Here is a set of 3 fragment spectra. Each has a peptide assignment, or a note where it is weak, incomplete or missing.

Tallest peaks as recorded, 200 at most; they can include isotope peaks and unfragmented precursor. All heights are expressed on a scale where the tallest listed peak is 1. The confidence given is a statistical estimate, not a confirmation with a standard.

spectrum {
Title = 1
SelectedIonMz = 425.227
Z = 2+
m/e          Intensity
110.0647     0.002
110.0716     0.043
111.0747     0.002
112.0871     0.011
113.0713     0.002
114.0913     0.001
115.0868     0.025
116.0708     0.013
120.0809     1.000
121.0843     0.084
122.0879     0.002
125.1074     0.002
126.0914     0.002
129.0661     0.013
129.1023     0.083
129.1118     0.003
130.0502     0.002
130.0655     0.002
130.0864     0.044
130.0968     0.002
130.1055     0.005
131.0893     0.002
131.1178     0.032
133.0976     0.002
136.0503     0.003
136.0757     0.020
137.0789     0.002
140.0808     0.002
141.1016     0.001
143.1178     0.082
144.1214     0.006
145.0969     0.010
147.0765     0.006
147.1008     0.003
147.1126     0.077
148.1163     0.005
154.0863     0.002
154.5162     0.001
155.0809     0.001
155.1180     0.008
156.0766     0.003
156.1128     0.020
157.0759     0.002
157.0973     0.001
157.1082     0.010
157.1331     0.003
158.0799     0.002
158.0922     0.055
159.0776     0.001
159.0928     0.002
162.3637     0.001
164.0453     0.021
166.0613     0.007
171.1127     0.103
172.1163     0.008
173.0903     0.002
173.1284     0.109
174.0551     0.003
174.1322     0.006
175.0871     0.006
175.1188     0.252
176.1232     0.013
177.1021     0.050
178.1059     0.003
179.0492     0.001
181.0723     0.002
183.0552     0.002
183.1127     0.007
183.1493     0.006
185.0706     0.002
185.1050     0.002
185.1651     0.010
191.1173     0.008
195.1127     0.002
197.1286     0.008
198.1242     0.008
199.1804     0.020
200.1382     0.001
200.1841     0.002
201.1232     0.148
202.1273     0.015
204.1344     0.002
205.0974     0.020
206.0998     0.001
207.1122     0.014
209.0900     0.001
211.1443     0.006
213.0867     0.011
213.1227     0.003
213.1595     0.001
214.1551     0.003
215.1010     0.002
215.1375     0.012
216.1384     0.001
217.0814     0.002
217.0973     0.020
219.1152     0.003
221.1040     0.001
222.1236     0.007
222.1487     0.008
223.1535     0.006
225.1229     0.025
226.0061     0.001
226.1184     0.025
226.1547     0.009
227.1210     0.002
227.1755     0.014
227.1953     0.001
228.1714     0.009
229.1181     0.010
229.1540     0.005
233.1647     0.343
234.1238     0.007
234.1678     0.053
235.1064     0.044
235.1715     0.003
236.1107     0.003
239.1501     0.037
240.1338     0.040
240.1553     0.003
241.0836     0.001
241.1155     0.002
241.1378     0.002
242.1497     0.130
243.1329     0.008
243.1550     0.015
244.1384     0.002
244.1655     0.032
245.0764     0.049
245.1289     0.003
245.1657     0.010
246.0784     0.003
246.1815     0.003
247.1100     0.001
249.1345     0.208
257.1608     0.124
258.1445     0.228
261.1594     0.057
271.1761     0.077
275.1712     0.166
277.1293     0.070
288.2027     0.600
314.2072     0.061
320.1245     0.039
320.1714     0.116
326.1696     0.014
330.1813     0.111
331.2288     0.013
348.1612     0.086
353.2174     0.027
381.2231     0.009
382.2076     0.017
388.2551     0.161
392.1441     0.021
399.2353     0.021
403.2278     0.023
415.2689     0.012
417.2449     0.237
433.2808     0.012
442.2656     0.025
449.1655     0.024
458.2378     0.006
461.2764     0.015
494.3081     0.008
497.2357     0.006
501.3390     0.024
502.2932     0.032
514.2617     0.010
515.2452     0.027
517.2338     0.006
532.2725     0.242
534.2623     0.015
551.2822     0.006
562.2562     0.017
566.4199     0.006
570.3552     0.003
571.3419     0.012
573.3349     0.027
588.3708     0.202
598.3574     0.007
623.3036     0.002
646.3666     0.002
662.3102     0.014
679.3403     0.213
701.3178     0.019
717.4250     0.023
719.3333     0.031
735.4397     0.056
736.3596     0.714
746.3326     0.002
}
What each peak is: none
Top candidate: none found

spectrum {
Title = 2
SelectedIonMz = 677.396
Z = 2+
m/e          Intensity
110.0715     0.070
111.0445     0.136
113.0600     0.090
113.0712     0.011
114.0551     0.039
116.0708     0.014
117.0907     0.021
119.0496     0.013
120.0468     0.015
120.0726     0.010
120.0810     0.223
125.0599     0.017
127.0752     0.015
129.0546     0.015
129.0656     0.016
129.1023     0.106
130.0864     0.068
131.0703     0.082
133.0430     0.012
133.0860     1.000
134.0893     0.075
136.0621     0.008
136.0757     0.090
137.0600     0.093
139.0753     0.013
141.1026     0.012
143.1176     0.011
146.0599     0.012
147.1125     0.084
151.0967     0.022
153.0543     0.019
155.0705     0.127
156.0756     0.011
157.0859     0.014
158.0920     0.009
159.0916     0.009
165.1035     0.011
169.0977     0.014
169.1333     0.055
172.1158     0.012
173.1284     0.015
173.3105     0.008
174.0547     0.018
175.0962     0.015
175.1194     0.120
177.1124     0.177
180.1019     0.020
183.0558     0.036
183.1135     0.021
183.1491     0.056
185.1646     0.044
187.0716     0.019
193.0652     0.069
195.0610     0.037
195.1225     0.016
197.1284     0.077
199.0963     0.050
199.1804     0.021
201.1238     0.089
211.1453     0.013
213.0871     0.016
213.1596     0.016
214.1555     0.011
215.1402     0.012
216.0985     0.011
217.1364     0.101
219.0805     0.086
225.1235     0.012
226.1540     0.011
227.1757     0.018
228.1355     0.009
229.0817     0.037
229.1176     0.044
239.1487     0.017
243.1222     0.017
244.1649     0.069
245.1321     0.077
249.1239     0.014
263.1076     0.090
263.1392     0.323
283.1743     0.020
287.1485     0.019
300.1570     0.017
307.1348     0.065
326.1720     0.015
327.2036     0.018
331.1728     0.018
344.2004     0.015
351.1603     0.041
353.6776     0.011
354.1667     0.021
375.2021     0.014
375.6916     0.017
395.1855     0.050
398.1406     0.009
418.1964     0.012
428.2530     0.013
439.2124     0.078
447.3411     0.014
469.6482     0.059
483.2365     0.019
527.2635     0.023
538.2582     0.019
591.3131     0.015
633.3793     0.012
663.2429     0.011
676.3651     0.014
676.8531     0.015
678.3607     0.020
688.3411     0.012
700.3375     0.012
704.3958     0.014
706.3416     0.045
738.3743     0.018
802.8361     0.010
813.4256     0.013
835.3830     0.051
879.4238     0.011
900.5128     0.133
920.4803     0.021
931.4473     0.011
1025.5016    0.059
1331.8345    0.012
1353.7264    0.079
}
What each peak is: none
Top candidate: unidentified

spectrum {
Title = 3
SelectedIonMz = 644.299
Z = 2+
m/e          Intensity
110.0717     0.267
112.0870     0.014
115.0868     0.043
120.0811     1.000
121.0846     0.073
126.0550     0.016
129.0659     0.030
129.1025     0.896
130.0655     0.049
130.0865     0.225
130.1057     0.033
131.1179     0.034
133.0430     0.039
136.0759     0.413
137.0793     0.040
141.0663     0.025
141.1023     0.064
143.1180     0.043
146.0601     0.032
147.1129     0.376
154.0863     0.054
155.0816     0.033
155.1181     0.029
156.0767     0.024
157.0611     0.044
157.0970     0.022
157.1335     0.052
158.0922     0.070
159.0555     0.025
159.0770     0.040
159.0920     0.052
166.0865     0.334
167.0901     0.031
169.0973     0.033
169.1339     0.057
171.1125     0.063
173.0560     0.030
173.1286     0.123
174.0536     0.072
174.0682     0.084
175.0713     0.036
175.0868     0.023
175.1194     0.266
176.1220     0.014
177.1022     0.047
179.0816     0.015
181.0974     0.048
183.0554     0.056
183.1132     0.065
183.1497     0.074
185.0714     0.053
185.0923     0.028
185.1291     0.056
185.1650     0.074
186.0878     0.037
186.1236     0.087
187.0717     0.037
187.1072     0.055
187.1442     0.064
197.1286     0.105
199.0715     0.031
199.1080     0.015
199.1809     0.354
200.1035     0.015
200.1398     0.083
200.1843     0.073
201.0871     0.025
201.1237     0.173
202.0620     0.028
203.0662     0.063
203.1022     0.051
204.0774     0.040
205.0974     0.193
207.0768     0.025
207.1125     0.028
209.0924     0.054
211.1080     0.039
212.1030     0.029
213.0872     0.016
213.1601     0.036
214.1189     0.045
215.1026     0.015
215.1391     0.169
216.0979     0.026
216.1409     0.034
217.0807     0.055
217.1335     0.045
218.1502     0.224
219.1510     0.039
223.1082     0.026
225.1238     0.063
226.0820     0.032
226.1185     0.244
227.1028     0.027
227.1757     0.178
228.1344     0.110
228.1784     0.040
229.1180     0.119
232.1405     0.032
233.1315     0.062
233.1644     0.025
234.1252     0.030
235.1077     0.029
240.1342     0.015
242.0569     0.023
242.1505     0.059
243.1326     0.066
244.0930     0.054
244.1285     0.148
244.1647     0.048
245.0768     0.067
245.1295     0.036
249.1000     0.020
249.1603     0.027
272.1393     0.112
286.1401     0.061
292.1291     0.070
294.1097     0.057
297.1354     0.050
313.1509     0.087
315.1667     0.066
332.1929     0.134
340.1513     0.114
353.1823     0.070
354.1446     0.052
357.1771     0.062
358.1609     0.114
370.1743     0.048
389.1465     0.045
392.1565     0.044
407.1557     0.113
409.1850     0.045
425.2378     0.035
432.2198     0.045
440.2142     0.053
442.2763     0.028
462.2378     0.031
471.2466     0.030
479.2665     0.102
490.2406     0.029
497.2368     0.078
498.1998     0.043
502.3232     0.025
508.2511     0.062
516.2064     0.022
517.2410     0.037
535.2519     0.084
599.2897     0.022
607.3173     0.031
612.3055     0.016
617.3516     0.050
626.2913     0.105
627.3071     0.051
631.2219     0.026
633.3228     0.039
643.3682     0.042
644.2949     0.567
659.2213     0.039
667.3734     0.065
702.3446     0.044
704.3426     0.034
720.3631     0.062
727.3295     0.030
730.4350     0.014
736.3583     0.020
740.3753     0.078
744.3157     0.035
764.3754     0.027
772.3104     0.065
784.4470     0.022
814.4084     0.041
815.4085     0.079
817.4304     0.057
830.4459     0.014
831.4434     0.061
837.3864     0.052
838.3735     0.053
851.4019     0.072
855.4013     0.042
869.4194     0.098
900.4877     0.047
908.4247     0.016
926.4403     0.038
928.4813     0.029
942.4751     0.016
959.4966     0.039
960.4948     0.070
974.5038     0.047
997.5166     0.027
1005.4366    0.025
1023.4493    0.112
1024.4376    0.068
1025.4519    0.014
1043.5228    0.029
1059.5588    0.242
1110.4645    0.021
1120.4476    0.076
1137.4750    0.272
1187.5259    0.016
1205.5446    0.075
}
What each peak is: 120.0811 = imm(F) | 121.0846 = imm(F) 13C | 166.0865 = y(1)+ | 167.0901 = y(1)+ 13C | 633.3228 = b(5)+ | 702.3446 = b(6)-H2O+ | 720.3631 = b(6)+ | 851.4019 = b(7)+ | 908.4247 = b(8)+ | 1005.4366 = b(9)-H2O+ | 1023.4493 = b(9)+
Top candidate: KFVEESMGDVF
Certainty: low, 55%

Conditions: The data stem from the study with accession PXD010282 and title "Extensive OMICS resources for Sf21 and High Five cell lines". Organisms in this study: Spodoptera frugiperda and Trichoplusia ni. The digest was prepared with trypsin. These are deconvoluted peaks, so an ion of higher charge, the precursor included, can appear at its 1+ m/z.